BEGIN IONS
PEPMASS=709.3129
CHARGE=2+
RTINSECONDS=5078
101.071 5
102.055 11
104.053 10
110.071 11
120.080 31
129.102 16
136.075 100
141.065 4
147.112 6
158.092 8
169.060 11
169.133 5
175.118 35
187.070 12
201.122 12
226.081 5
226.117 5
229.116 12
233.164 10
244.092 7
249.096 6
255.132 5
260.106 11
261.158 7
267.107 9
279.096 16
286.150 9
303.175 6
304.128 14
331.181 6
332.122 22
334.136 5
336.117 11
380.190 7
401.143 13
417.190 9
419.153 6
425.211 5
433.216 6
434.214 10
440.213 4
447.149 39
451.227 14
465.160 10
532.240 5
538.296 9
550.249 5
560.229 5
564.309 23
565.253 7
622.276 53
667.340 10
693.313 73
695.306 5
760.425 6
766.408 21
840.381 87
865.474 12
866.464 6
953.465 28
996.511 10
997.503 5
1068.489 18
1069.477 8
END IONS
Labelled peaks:
175.118: y1 +R
303.175: y2 +Q
434.214: y3 +M
565.253: y4 +M
622.276: y5 +G
693.313: y6 +A
840.381: y7 +F
953.465: y8 +L
1068.489: y9 +D
187.070: b2 +EG
465.160: b4 +YD
158.092: y1-NH3
286.150: y2-NH3
417.190: y3-NH3
169.060: b2-H2O
332.122: b3-H2O
447.149: b4-H2O
560.229: b5-H2O
102.055: a1
201.122: int DL-CO
229.116: int DL
233.164: int LF-CO
260.106: int MQ
261.158: int LF
279.096: int YD
336.117: int GYD
101.071: immonium Q
104.053: immonium M
120.080: immonium F
136.075: immonium Y
Assignment: EGYDLFAGMMQR
Reliability: 99%
Share of listed intensity explained: 71%
Backbone bonds with an ion: 10 of 11
Protein: Protein translocase subunit SecA (secA, A0A0K2G7Q5)
Location: 817-828
Precursor neutral mass: 1416.611 Da
Order not shown by the fragments: E1-G2
Another precursor seems to contribute: EHIALPVNEQMVVELYSR/3 at m/z 709.70, with b2 267.107, b3 380.190, y3 425.211, b4 451.227, y4 538.296, b5 564.309, y5 667.340, y6 766.408, y7 865.474, y8 996.511

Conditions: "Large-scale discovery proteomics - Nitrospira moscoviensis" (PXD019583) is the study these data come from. The sample derives from Nitrospira moscoviensis. Sample details: run type: fraction series; strain: M-1; genome: NZ_CP011801.1; material: cells; medium: NOB mineral salts medium with nitrite; setting: membrane bioreactor, steady state; extract: soluble protein fraction, high pH reversed-phase fractionated; fraction: high pH fraction 6. Protein cleavage by trypsin. Instrument used: Q Exactive.